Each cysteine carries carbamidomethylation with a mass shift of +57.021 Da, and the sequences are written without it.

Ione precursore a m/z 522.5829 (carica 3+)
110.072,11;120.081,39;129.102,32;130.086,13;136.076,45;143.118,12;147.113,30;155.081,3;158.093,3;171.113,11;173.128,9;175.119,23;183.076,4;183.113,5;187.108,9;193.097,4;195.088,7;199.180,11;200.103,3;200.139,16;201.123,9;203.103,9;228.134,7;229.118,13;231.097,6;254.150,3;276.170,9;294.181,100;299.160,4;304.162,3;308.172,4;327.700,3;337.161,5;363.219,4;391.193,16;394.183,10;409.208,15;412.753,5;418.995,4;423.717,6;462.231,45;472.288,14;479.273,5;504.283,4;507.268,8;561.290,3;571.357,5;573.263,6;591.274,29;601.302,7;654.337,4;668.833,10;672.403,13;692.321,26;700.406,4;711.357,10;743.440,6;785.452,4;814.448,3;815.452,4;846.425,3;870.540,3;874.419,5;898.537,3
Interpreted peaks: 175.119 y(1) +R, 304.162 y(2) +E, 391.193 y(3) +S, 462.231 y(4) +A, 591.274 y(5) +E, 692.321 y(6) +T, 200.103 b(2) +AQ, 337.161 b(3) +H, 394.183 b(4) +G, 507.268 b(5) +I, 654.337 b(6) +F, 711.357 b(7) +G, 874.419 b(8) +Y, 158.093 y(1)-NH3, 573.263 y(5)-H2O, 183.076 b(2)-NH3, 479.273 a(5), 846.425 a(8), 308.172 int(HGI), 110.072 Imm-H, 120.081 Imm-F, 136.076 Imm-Y
Suggested sequence: AQHGIFGYTEASER [0.99]
Modifications: none
Monoisotopic mass: 1564.7270 Da
Precursor error: -0.1 ppm
Matched intensity: 41%
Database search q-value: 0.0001
From protein: cysteine-S-conjugate beta-lyase (Cthe_2800, A3DJ70)
Measured neutral mass: 1564.727 Da

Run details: Sample details: organism: SEM1b microbial consortium (Ruminiclostridium thermocellum, Coprothermobacter proteolyticus, Methanothermobacter thermautotrophicus and others); material: cells from culture; medium: spruce cellulose medium; time: 23 h. Digested with trypsin. Recorded with HCD fragmentation (instrument: Q Exactive).